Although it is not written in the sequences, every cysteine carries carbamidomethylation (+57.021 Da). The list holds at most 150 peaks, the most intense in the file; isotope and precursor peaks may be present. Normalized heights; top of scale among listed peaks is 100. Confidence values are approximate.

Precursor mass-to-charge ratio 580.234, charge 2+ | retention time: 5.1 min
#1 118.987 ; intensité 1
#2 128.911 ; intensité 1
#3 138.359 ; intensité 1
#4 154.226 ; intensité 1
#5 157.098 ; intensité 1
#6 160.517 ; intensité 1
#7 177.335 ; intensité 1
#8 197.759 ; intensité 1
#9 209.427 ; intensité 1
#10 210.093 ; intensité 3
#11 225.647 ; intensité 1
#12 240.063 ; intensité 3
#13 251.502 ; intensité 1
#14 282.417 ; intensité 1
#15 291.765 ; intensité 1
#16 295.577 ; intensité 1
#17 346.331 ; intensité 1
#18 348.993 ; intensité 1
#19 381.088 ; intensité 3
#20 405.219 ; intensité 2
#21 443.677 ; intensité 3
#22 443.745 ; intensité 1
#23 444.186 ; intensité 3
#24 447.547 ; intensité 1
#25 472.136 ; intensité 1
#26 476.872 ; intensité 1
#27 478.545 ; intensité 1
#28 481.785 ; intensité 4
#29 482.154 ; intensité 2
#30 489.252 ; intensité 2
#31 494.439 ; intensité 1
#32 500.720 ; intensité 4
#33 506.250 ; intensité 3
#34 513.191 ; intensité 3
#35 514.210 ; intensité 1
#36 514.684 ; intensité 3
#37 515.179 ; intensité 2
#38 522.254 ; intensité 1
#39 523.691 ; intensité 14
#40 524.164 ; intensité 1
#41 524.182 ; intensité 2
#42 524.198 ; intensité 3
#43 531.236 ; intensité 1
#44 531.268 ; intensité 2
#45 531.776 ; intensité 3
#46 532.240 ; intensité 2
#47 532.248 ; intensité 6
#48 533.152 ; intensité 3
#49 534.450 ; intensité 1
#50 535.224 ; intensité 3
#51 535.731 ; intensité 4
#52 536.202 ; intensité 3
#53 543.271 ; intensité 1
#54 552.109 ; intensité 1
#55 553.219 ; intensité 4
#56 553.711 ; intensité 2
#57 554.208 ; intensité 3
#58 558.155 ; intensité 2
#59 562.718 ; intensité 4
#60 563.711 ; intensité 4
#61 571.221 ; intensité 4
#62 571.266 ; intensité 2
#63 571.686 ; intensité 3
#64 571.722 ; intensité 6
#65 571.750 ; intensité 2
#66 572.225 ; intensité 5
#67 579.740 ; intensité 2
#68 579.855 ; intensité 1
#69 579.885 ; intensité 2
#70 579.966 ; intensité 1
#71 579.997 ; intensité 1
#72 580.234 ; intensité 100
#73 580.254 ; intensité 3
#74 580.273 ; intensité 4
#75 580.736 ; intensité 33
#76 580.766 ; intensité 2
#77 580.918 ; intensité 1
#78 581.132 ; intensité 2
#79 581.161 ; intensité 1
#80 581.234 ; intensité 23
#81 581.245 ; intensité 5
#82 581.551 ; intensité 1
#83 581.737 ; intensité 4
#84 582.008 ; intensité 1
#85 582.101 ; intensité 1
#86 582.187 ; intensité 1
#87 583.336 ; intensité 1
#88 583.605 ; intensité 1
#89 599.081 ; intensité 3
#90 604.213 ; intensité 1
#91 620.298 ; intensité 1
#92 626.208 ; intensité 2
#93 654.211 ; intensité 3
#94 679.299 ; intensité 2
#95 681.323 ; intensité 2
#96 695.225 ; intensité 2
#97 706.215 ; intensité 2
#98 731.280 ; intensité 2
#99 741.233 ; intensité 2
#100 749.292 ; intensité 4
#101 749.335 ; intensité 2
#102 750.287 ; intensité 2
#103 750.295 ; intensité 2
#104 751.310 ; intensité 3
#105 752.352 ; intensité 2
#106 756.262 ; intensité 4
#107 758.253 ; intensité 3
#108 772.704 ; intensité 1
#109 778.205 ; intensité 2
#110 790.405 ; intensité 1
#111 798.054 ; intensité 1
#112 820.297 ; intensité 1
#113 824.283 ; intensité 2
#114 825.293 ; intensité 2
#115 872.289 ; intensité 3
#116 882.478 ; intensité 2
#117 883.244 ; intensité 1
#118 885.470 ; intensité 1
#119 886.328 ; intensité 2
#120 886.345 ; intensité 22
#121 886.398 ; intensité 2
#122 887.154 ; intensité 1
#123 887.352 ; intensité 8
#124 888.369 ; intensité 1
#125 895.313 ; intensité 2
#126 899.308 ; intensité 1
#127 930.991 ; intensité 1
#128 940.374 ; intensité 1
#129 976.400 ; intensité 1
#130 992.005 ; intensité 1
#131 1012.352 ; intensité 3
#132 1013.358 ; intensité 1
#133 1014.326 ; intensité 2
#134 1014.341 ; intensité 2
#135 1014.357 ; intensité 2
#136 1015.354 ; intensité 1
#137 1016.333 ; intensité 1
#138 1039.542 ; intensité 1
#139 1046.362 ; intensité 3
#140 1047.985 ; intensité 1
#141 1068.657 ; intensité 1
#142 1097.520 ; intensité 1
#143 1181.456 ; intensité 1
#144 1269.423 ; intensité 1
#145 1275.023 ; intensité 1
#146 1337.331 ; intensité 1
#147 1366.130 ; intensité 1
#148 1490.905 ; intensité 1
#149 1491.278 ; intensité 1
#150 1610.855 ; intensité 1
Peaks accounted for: 506.250 y5+ | 749.292 y6+ | 886.345 y7+ | 443.677 y7++ | 1046.362 y8+ | 523.691 y8++ | 654.211 b4+ | 899.308 b7+ | 731.280 y6-H2O+ | 514.684 y8-H2O++ | 515.179 y8-NH3++ | 824.283 b6-H2O+ | 531.236 parent-H3PO4++ | 571.221 parent-H2O++ | 571.722 parent-NH3++ | 580.234 parent++ | 572.225 parent-NH3++ isotope | 580.736 parent++ isotope | 750.295 y6+ isotope | 825.293 b6-H2O+ isotope | 887.352 y7+ isotope
Putative IDs:
1. LCHY[Phospho]TSGNK: very strong, 99%
Mods: phosphorylation on Y4
Chemical formula: C45H71N14O18PS
Bonds covered: 5 of 8
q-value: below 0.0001
Neutral mass: 1158.453 Da
Residues the ladder does not order: T5-G7, N8-K9

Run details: The analysed material came from Homo sapiens. Conditions of this sample: strain: HEK293T; material: cell lysate; extract: TiO2 phosphopeptide enrichment. The digest was prepared with trypsin.